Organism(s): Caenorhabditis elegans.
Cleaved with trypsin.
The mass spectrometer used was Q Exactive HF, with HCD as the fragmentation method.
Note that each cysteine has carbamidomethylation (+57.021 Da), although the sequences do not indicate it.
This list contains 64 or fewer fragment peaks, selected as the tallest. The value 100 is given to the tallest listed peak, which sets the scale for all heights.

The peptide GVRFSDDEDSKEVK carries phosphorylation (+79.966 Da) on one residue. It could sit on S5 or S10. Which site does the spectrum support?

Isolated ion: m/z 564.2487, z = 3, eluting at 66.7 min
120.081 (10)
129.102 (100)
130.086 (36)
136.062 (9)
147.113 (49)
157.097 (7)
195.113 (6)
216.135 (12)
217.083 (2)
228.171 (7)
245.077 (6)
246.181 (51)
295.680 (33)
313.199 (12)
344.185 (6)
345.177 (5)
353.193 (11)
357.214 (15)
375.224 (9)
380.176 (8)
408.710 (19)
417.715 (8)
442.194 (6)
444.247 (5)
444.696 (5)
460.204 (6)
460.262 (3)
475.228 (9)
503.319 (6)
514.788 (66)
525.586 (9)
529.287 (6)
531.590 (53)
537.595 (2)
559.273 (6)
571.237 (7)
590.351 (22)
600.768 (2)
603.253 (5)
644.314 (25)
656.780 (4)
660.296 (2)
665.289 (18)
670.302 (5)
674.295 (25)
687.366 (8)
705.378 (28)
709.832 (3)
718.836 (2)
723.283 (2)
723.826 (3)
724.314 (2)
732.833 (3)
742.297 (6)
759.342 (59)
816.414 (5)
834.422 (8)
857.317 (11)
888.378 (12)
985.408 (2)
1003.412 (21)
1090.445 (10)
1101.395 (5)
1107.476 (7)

S5 is the modified position, so the peptide reads GVRFS(+79.97)DDEDSKEVK. With the modification on S5 there is a fit to y5²⁺ at 295.680, y5 at 590.351 and y6 at 705.378; with it on S10 there is not.

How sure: 0.99
Interpreted peaks: 147.113 y1 +K, 246.181 y2 +V, 375.224 y3 +E, 503.319 y4 +K, 590.351 y5 +S, 295.680 y5²⁺, 705.378 y6 +D, 353.193 y6²⁺, 834.422 y7 +E, 417.715 y7²⁺, 475.228 y8²⁺ +D, 157.097 b2 +GV, 313.199 b3 +R, 742.297 b6 +FS(+79.97)D, 857.317 b7 +D, 1101.395 b9 +ED, 723.283 b12²⁺ +SKE, 130.086 y1-NH3, 228.171 y2-H2O, 357.214 y3-H2O, 687.366 y6-H2O, 344.185 y6-H2O²⁺, 816.414 y7-H2O, 408.710 y7-H2O²⁺, 718.836 y12-H3PO4²⁺, 529.287 b5-H3PO4, 644.314 b6-H3PO4, 759.342 b7-H3PO4, 380.176 b7-H3PO4²⁺, 888.378 b8-H3PO4, 444.696 b8-H3PO4²⁺, 1003.412 b9-H3PO4, 1090.445 b10-H3PO4, 674.295 b12-H3PO4²⁺, 723.826 b13-H3PO4²⁺, 129.102 a2, 531.590 precursor-H3PO4³⁺, 216.135 internal SK, 217.083 internal DE-CO, 245.077 internal DE, 345.177 internal SKE, 444.247 internal SKEV, 460.204 internal EDSK, 120.081 imm. F